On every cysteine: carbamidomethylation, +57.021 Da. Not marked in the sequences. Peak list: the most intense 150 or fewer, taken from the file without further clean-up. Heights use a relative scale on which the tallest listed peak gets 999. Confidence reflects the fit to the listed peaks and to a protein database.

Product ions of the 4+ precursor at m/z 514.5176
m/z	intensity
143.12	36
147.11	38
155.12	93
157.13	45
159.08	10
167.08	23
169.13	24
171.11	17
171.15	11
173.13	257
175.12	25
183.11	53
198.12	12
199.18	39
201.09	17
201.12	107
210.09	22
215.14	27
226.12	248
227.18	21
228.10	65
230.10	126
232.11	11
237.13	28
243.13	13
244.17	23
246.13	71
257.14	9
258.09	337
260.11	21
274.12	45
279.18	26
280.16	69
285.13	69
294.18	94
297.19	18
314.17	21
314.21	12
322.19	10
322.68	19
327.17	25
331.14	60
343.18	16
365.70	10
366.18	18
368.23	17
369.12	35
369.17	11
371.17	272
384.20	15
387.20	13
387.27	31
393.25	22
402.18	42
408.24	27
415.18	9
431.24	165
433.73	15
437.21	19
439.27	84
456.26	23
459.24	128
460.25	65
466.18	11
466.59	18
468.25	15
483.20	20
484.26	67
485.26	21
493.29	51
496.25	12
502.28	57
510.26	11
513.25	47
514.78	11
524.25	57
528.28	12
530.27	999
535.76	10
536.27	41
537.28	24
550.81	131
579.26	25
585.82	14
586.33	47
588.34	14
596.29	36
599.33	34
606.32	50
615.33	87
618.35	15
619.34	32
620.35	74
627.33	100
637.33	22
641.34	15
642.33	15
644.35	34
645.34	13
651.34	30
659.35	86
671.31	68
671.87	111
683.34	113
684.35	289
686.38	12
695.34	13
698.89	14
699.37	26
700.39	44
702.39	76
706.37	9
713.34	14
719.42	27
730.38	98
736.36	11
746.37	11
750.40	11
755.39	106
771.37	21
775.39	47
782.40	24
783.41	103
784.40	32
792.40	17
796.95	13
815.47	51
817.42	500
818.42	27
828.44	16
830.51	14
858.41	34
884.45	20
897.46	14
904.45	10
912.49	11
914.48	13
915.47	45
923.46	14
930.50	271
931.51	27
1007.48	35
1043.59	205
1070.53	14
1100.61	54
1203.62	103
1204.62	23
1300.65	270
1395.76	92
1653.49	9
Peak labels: 147.11 -> y1 +K | 294.18 -> y2 +F | 431.24 -> y3 +H | 659.35 -> y5 +EV | 730.38 -> y6 +A | 365.70 -> y6^2 | 817.42 -> y7 +S | 930.50 -> y8 +I | 1043.59 -> y9 +L | 1203.62 -> y10 +C | 459.24 -> b4 | 530.27 -> b5 +A | 627.33 -> b6 +P | 314.17 -> b6^2 | 755.39 -> b7 +Q | 641.34 -> y5-18 | 642.33 -> y5-17 | 912.49 -> y8-18 | 371.17 -> b3-17 | 599.33 -> a6 | 510.26 -> precursor-17^4 | 143.12 -> int(VA-28) | 159.08 -> int(SA) | 171.11 -> int(VA) | 173.13 -> int(IS-28) | 183.11 -> int(IS-18) | 198.12 -> int(PQ-28) | 199.18 -> int(LI-28) | 201.09 -> int(AE) | 201.12 -> int(IS) | 226.12 -> int(PQ) | 227.18 -> int(LI) | 230.10 -> int(PC-28) | 232.11 -> int(CV-28) | 237.13 -> int(VH) | 246.13 -> int(CL-28) | 257.14 -> int(HF-28) | 258.09 -> int(PC) | 260.11 -> int(CV) | 274.12 -> int(CL) | 285.13 -> int(HF) | 314.21 -> int(LIS) | 331.14 -> int(CVA) | 366.18 -> int(EVH) | 384.20 -> int(VHF) | 402.18 -> int(CVAA) | 437.21 -> int(AEVH) | 483.20 -> int(PQPC) | 484.26 -> int(PCLI) | 596.29 -> int(PQPCL) | 818.42 -> y7 isotope | 1204.62 -> y10 isotope
Assignment: KCVAAPQPCLISAEVHFK
Posterior probability: 0.99
Formula: C91H147N25O25S2 | Calculated mass: 2054.0441 Da | Share of listed intensity explained: 58% | Cleavages seen: 13 of 17 | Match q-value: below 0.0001 | Protein's organism: Sordaria macrospora | Order not fixed by the main ion series: K1-A4, E14-V15

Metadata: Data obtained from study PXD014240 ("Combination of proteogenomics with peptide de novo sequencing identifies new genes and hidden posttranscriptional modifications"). The biological material was derived from Sordaria macrospora. The sample: strain: R19027 (wild type); genotype: wild type; genome: PRJNA391581; material: mycelium; time: 7 days; medium: BMM liquid medium; method: trypsin digestion, pH 8. Peptides were produced with trypsin as the protease.